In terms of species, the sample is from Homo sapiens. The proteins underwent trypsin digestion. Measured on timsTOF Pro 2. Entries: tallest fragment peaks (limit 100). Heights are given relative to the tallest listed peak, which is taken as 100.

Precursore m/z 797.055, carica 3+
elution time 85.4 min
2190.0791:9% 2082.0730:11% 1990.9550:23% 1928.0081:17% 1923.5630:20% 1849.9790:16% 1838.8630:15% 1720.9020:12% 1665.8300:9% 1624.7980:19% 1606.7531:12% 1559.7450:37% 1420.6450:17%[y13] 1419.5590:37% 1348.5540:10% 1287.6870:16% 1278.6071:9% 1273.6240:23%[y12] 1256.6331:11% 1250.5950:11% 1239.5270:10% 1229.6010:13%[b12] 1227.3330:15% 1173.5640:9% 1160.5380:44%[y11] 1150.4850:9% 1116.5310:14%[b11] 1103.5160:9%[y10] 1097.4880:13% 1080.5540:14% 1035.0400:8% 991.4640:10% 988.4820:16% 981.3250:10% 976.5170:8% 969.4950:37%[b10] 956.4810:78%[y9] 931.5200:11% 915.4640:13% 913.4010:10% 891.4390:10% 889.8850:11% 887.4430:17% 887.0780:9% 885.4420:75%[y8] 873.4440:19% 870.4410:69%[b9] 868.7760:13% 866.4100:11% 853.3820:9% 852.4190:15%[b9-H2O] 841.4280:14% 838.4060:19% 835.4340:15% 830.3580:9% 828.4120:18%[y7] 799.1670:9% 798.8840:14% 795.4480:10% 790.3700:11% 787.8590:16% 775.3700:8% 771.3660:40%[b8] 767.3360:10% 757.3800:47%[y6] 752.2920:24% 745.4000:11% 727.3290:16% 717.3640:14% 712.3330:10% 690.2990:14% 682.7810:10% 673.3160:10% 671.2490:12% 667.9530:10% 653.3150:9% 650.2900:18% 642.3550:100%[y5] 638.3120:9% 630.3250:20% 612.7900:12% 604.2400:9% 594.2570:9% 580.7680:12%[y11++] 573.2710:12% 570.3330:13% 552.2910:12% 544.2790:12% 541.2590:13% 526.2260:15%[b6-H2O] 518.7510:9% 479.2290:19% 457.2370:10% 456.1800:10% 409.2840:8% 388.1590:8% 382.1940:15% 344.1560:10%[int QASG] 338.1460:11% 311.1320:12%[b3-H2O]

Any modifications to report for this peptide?
Yes. The peptide carries the following: oxidation on M11 and oxidation on M14.

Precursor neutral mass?
First m/z − 1.00728, then × 3: 2388.143 Da.

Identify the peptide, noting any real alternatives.
EAQASGLNVVM(+15.99)LGM(+15.99)AGADPEQLR, very high, 99%